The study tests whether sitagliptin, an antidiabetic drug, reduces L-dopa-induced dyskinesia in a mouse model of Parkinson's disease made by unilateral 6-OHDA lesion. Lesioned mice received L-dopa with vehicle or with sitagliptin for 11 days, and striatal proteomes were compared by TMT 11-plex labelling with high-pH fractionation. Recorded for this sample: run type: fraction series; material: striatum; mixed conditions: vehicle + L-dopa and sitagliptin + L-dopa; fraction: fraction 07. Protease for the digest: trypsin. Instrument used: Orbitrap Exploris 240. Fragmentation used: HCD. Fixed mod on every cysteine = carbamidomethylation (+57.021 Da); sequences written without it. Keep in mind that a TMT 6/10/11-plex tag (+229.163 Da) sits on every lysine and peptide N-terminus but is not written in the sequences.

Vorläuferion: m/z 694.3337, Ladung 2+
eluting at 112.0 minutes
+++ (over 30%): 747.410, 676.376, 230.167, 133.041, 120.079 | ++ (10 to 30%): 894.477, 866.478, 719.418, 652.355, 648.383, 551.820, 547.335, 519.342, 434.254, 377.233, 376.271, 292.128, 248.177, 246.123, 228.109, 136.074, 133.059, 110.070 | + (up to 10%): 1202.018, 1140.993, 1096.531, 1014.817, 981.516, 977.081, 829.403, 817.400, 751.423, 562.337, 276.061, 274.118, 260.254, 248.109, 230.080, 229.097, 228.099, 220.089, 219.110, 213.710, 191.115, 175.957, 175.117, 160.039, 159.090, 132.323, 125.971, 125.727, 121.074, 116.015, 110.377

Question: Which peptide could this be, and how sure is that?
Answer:
1. FGIEAFSDCL	99%

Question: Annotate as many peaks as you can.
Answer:
- 292.13: y2
- 377.23: b1
- 434.25: b2
- 547.34: b3
- 676.38: b4
- 747.41: b5
- 894.48: b6
- 981.52: b7
- 1096.53: b8
- 274.12: y2-H2O
- 519.34: a3
- 648.38: a4
- 719.42: a5
- 866.48: a6
- 191.12: int AF-CO
- 219.11: int AF
- 276.06: int DC
- 120.08: imm F
- 133.04: imm C(cam)
- 230.17: tag ion

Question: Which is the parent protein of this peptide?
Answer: D-beta-hydroxybutyrate dehydrogenase, mitochondrial (Bdh1, Q80XN0), residues 213 to 222.